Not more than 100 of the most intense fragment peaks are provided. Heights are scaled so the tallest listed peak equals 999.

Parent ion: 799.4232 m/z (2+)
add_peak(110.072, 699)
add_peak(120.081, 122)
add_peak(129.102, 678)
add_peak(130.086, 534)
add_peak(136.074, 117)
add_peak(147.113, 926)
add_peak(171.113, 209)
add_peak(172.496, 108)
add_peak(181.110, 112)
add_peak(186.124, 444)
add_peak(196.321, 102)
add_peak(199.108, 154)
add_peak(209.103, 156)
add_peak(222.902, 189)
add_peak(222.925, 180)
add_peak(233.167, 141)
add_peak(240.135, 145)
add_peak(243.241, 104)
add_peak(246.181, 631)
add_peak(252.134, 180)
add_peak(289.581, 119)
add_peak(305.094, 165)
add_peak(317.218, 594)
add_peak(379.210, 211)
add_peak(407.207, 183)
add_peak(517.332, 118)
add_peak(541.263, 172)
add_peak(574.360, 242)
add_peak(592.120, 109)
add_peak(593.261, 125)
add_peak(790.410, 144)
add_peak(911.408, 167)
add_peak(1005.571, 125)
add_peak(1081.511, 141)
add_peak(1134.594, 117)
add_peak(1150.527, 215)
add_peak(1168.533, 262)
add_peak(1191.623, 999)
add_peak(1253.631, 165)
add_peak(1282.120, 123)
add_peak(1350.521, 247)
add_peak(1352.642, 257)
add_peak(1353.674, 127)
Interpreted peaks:
147.11  y1+
246.18  y2+
317.22  y3+
517.33  y5+
574.36  y6+
1005.57  y10+
1134.59  y11+
1191.62  y12+
199.11  b2+
407.21  b4+
593.26  b6+
911.41  b9+
1081.51  b11+
541.26  b11++
1168.53  b12+
1352.64  b14+
129.10  y1-H2O+
130.09  y1-NH3+
252.13  b3-H2O+
1150.53  b12-H2O+
171.11  a2+
379.21  a4+
790.41  p-H2O++
181.11  int. AH-CO
209.10  int. AH
110.07  imm(H)
120.08  imm(F)
Match: TPAHGEGFNIGSIAVK - 0.99
Molecular formula: C71H112N20O22; Calculated monoisotopic mass: 1596.8260 Da; Precursor mass error: +3.7 ppm; Explained intensity: 77%; Protein: hydroxyacylglutathione hydrolase (SMACR_02597, A0A8S9A722); Protein's organism: Sordaria macrospora; Precursor neutral mass: 1596.832 Da; Stretches of unproven order: T1-P2, A3-H4, G7-N9

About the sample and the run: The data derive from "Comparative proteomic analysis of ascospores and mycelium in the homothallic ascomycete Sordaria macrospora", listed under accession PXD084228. Biological source: Sordaria macrospora. The sample: genotype: wild type; medium: SWG medium. Proteins were subjected to digestion with trypsin. The mass spectrometer used was Q Exactive HF, with HCD as the fragmentation method.